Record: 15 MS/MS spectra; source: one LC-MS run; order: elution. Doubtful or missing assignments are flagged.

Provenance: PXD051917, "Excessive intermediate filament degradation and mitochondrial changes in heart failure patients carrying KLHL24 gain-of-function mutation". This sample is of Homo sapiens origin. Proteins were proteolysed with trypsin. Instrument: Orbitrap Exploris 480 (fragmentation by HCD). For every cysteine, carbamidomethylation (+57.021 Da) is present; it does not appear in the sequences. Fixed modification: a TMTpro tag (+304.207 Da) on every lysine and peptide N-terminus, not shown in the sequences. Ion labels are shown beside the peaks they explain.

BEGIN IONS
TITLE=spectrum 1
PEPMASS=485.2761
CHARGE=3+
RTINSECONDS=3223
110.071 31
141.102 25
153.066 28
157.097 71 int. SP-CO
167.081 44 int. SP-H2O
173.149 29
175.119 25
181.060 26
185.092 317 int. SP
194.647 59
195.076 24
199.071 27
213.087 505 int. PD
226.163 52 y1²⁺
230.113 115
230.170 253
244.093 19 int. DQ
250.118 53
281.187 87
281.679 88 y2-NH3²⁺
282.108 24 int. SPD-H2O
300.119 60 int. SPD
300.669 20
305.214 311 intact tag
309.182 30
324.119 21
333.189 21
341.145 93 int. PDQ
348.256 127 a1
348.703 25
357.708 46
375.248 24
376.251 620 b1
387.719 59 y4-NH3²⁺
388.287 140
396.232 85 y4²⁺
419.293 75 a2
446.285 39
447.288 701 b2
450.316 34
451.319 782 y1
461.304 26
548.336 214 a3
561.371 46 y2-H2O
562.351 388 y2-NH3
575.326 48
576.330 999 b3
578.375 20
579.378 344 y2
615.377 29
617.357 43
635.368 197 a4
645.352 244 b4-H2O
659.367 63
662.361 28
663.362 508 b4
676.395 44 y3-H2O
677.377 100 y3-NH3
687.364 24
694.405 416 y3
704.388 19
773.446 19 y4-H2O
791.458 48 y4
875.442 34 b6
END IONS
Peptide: AAESPDQK - 0.99
Bond coverage: 7 of 7

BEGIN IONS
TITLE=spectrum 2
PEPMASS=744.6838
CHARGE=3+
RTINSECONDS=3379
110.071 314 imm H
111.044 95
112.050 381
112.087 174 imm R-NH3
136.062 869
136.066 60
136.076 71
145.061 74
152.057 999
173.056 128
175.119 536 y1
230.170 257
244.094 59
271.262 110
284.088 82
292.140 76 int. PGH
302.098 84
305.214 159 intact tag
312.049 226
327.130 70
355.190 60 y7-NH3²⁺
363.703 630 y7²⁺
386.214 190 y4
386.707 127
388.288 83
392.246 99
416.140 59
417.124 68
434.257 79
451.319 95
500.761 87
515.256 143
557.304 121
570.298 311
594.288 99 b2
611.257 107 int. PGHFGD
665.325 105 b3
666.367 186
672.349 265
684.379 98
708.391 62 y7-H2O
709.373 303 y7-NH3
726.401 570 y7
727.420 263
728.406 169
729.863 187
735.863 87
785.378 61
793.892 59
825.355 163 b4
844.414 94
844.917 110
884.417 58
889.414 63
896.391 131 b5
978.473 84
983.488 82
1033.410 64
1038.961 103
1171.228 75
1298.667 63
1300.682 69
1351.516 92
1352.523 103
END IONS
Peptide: CEACAPGHFGDPSRPGGR - 0.90
Bond coverage: 7 of 17

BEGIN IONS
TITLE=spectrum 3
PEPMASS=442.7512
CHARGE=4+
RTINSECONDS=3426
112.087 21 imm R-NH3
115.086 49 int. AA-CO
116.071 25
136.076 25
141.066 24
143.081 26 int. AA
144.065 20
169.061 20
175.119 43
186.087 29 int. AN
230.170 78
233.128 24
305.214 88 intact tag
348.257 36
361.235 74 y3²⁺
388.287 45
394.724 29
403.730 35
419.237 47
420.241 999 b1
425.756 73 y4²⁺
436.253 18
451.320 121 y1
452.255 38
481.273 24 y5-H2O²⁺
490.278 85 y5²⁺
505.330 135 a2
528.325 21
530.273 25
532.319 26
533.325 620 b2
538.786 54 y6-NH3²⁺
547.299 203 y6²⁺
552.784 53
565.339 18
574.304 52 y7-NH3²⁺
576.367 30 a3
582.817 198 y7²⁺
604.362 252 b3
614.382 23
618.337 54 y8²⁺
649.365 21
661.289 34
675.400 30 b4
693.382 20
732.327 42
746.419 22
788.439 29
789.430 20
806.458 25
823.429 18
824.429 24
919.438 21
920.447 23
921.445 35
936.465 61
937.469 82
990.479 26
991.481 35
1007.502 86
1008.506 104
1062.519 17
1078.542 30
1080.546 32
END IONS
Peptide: DIAANEENRK - 0.99
Bond coverage: 8 of 9

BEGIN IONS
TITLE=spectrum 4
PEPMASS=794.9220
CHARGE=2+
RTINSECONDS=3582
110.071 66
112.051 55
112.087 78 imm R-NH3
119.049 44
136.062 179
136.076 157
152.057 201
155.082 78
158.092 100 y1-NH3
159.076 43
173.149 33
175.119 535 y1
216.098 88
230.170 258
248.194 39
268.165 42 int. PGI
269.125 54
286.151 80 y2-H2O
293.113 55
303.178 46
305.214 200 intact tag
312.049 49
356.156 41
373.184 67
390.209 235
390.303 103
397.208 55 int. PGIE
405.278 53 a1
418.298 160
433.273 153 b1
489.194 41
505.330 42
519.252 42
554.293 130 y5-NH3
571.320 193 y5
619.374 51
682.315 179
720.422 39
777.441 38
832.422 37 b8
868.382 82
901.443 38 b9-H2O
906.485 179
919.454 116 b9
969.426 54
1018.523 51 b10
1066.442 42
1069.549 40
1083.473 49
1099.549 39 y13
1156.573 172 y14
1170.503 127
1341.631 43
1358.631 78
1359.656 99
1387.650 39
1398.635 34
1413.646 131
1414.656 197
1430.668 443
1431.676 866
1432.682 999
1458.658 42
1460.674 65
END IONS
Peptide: QGGGGGGGSVPGIER - 0.90
Bond coverage: 6 of 14

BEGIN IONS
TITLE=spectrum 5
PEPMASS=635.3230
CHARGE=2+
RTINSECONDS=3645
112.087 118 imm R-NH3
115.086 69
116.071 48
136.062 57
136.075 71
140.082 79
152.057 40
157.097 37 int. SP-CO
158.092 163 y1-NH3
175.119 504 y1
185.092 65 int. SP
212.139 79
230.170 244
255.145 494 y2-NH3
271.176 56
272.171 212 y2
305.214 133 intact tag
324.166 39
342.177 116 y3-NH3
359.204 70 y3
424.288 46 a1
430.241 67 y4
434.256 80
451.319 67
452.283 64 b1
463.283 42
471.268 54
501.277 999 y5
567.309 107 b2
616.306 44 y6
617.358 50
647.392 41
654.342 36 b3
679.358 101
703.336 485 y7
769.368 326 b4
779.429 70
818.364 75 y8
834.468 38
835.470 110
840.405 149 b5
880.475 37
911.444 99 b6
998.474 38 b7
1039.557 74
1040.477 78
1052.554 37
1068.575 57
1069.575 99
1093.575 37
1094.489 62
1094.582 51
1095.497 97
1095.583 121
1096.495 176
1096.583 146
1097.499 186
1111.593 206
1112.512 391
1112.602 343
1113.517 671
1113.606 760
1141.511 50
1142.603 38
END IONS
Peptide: FDSDAASPR - 0.99
Bond coverage: 8 of 8

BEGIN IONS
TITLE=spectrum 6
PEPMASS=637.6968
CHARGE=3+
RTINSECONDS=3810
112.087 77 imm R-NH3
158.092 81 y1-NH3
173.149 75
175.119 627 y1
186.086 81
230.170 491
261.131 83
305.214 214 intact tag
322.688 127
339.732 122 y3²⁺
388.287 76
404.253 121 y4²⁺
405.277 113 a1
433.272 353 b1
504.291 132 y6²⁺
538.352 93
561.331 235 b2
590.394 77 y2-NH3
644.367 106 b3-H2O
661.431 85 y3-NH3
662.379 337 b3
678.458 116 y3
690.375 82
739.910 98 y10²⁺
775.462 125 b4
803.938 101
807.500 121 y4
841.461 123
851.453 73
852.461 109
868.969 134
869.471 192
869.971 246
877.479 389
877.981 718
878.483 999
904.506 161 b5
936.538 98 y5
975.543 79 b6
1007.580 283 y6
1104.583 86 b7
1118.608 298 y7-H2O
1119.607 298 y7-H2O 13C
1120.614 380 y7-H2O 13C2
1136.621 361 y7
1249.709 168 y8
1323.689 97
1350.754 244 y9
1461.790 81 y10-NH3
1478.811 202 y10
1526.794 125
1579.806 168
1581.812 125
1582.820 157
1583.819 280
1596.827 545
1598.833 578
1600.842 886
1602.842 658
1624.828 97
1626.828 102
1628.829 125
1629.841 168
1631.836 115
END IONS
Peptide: QQTLEAEEAKR - 0.99
Bond coverage: 9 of 10

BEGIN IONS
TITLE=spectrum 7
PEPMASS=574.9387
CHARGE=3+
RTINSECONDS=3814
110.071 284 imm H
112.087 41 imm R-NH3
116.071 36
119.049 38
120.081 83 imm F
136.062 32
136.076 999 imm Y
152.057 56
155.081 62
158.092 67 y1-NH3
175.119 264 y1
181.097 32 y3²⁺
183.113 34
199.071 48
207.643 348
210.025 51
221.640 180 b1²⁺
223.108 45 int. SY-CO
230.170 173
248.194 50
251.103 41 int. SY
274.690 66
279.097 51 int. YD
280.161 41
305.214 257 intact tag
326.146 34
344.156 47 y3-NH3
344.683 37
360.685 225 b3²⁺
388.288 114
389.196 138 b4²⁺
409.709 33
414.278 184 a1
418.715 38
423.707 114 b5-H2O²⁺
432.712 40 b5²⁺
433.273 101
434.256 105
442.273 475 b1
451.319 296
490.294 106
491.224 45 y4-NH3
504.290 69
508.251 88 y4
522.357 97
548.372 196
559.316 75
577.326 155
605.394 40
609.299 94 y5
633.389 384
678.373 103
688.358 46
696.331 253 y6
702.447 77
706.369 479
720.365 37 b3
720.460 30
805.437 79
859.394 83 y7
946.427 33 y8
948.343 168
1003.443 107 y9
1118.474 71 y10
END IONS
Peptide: HYDGSYSTFGER - 0.99
Bond coverage: 10 of 11

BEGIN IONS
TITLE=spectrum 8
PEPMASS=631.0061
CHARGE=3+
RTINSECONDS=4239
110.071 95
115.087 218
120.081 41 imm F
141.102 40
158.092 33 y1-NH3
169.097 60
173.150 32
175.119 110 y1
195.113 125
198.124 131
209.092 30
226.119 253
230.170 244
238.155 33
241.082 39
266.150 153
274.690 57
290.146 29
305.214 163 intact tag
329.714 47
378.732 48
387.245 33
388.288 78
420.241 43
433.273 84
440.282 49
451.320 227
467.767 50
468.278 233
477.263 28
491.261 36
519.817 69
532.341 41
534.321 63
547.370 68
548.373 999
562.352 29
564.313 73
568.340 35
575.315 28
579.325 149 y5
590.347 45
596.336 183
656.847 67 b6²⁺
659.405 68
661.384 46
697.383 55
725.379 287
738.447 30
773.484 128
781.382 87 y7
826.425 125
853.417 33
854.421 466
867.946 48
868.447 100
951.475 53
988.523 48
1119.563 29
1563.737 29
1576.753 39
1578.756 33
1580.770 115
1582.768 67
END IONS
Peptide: KEEDSDFISGR - 0.90
Bond coverage: 3 of 10

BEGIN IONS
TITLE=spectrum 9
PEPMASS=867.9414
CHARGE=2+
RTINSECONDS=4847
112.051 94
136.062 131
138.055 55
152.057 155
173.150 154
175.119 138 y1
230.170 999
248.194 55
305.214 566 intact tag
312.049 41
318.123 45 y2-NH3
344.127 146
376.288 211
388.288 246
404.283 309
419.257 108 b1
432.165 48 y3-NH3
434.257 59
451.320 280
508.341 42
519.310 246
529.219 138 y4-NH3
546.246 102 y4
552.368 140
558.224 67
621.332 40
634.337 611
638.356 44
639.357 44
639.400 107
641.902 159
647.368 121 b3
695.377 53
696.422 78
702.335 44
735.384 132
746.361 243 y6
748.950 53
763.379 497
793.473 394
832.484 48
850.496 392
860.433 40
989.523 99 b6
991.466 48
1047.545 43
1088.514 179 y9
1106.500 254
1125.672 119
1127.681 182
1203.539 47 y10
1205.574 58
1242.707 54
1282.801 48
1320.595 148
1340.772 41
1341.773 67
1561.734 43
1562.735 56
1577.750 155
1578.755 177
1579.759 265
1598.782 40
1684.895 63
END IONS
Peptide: NIDINDVTPNCR - 0.90
Bond coverage: 6 of 11
Looks chimeric with: VDDEPMDVDKGPGSTK (3+, m/z 868.13): y1 451.32, b2 519.31, y2 552.37, b3 634.34, y3 639.40, y4 696.42, b4 763.38, y5 793.47, y6 850.50, b5 860.43, b6 991.47, b7 1106.50, b8 1205.57, y7 1282.80, b9 1320.60

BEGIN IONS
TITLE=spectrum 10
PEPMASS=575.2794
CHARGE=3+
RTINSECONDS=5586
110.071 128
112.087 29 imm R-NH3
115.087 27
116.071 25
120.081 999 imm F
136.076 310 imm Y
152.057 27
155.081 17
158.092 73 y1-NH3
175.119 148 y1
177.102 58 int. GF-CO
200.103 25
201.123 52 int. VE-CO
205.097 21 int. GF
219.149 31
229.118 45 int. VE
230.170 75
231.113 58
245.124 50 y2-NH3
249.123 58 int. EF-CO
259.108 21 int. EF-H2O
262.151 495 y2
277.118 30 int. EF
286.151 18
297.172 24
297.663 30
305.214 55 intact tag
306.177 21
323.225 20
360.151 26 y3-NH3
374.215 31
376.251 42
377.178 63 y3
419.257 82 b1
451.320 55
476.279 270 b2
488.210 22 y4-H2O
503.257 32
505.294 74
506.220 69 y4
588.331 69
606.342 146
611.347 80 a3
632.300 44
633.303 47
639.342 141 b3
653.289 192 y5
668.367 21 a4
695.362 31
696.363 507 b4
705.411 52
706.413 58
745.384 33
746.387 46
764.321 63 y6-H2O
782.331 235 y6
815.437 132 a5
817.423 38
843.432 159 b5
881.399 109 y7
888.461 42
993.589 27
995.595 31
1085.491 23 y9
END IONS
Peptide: NGYGFVEFEDSR - 0.99
Bond coverage: 11 of 11
Looks chimeric with: AETVQAALEEAQR (3+, m/z 573.98): y3 374.22, y4 503.26, b2 505.29, b3 606.34, y5 632.30, b4 705.41, y6 745.38

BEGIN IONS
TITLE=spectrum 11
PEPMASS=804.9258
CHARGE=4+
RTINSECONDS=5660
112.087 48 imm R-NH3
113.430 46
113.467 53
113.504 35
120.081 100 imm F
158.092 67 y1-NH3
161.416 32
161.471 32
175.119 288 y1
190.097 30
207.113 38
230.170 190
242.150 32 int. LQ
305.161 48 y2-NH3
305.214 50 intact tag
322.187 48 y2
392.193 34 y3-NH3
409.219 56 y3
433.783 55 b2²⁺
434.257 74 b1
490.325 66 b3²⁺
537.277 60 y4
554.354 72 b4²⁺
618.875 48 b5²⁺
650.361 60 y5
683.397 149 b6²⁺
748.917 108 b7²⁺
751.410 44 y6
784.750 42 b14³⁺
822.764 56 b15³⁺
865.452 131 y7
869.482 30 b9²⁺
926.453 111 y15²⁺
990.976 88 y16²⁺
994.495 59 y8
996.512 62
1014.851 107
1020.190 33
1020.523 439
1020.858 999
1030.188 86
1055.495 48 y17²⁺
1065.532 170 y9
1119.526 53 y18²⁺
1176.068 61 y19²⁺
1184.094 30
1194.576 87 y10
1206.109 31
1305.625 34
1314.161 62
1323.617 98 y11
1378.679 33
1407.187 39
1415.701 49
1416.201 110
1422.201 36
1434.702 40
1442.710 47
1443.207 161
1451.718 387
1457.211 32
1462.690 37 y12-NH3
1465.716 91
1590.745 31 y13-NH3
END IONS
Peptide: EKLQEEMLQREEAENTLQSFR - 0.99
Bond coverage: 19 of 20

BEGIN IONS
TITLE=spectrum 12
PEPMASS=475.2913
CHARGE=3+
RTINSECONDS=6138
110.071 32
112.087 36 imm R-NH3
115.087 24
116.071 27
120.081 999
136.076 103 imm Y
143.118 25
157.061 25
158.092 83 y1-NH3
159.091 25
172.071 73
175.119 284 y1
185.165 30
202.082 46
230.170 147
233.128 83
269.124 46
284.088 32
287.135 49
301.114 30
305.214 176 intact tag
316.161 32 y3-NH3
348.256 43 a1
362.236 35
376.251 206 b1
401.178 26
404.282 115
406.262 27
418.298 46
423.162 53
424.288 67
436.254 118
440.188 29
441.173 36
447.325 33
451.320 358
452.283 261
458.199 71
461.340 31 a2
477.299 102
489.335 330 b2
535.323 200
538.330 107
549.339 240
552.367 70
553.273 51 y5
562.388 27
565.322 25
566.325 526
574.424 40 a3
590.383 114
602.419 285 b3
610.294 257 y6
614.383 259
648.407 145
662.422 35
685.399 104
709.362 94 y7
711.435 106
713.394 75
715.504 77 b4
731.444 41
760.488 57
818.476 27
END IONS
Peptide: ALILVGGYGTR - 0.99
Bond coverage: 7 of 10

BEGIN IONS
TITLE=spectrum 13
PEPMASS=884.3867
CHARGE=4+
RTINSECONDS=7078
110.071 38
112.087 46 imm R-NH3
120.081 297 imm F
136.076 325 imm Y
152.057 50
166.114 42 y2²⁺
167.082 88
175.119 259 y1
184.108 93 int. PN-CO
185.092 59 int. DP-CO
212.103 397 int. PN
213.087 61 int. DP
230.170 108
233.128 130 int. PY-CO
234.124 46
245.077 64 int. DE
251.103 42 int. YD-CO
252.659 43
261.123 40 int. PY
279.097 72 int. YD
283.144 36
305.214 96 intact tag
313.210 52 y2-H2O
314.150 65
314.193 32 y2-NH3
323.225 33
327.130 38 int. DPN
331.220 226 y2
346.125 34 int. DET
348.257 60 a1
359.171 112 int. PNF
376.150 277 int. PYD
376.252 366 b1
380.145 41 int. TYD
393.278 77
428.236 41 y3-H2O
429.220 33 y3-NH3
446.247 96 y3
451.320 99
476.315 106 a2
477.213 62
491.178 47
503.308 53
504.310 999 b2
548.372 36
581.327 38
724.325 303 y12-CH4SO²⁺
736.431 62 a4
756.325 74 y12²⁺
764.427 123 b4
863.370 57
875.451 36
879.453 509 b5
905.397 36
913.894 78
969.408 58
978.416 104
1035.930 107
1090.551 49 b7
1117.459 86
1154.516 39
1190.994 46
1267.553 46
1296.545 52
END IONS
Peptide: AQPYDPNFYDETYDYGGFTMM(+15.99)FDDRR - 0.45; alternatively AQPYDPNFYDETYDYGGFTM(+15.99)MFDDRR - 0.45
Same sequence; the site is what is uncertain.

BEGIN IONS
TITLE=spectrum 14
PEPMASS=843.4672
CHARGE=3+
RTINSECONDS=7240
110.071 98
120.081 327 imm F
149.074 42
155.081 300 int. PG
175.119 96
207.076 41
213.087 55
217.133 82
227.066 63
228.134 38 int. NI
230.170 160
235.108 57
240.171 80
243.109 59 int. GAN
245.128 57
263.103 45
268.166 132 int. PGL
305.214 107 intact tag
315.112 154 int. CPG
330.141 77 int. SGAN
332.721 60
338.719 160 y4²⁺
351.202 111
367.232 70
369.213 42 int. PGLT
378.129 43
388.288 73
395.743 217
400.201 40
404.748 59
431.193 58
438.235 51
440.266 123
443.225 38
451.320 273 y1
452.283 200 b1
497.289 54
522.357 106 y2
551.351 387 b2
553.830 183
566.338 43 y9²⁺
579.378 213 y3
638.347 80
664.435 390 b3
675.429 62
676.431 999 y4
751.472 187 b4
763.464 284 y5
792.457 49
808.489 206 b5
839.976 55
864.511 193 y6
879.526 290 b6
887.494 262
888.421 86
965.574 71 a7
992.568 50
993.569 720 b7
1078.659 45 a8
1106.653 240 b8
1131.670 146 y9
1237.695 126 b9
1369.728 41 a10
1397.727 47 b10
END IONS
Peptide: FVLSGANIMCPGLTSPGAK - 0.99
Bond coverage: 16 of 18

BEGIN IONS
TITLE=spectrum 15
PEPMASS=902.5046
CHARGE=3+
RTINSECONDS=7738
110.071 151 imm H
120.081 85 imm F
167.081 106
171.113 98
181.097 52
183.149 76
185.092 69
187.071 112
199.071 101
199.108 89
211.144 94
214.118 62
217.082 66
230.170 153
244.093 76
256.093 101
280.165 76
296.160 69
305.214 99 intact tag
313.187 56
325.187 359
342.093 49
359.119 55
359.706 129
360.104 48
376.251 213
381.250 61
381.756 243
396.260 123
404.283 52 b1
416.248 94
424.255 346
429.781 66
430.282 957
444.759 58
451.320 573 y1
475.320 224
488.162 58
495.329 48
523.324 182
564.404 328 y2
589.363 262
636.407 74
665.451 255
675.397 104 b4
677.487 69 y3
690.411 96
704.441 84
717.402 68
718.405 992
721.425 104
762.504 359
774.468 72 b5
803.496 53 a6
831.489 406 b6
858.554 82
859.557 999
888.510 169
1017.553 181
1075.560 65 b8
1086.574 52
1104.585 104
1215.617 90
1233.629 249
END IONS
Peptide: VEAAVGEDLFQEAHEVILK - 0.90
Bond coverage: 8 of 18
Looks chimeric with: AVNEIGESEPSLPLNVVIQDDEVPPTIK (4+, m/z 903.50): b2 475.32, b3 589.36, y3 665.45, b4 718.41, y4 762.50, y5 859.56, b6 888.51, b7 1017.55, b8 1104.59, b9 1233.63